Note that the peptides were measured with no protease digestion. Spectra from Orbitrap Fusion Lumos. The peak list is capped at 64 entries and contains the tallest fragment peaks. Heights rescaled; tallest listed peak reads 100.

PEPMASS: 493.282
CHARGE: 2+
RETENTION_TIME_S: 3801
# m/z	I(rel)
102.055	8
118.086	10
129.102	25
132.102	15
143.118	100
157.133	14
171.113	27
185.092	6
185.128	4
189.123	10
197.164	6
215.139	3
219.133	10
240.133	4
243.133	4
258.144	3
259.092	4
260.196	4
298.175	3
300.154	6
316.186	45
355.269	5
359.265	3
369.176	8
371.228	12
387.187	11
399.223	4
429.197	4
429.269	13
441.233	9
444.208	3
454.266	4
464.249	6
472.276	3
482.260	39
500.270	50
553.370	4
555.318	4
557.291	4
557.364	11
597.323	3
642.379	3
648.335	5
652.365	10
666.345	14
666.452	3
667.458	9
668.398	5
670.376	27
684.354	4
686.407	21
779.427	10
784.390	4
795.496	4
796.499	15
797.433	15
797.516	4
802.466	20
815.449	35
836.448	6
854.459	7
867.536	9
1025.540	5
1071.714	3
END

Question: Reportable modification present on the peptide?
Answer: Nope.

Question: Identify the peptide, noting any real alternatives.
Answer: GLEEKLPSL
How sure: near certain

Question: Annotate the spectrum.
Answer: 132.102 (y1+); 219.133 (y2+); 316.186 (y3+); 429.269 (y4+); 557.364 (y5+); 686.407 (y6+); 815.449 (y7+); 171.113 (b2+); 300.154 (b3+); 429.197 (b4+); 557.291 (b5+); 670.376 (b6+); 854.459 (b8+); 298.175 (y3-H2O+); 668.398 (y6-H2O+); 797.433 (y7-H2O+); 399.223 (y7-H2O++); 652.365 (b6-H2O+); 836.448 (b8-H2O+); 143.118 (a2+); 642.379 (a6+); 185.092 (internal-PS); 215.139 (internal-LE-CO); 240.133 (internal-EK-H2O); 243.133 (internal-LE); 258.144 (internal-EK); 259.092 (internal-EE); 369.176 (internal-EEK-H2O); 371.228 (internal-EKL); 387.187 (internal-EEK); 500.270 (internal-LEEK); 102.055 (immonium E)
Looks chimeric with: KILPTLEAV, charge 2, m/z 492.31; its peaks: 118.086 (y1+); 189.123 (y2+); 355.269 (b3+); 553.370 (b5+); 666.452 (b6+); 795.496 (b7+)